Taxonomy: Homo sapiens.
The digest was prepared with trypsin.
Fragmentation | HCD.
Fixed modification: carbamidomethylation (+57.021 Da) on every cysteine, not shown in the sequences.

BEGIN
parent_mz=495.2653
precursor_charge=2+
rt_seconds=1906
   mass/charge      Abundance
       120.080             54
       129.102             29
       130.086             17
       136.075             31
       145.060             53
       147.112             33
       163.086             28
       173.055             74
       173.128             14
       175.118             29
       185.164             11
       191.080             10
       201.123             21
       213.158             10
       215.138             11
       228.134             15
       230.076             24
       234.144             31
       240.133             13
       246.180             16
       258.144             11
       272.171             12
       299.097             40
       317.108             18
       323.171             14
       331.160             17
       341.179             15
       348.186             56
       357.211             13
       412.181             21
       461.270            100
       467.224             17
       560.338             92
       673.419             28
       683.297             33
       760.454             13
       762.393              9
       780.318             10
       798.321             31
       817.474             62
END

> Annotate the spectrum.
461.270  y4
560.338  y5
173.055  b1
817.474  y8
348.186  y3
145.060  a1
299.097  b3-H2O
147.112  y1
234.144  y2
129.102  y1-H2O
673.419  y6
230.076  b2
201.123  internal-SL
412.181  b4-H2O
317.108  b3
331.160  y3-NH3
130.086  y1-NH3
228.134  internal-IN
173.128  internal-SL-CO
357.211  internal-GSLV
760.454  y7
240.133  internal-GSL-H2O
258.144  internal-GSL
185.164  internal-LV-CO
213.158  internal-LV

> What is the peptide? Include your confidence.
[+43.0058]-EGSLVINSK (very high)

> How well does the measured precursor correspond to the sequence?
Compared with the calculated m/z (495.2667), the error amounts to -2.9 ppm.

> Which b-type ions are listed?
b1, b2 and b3.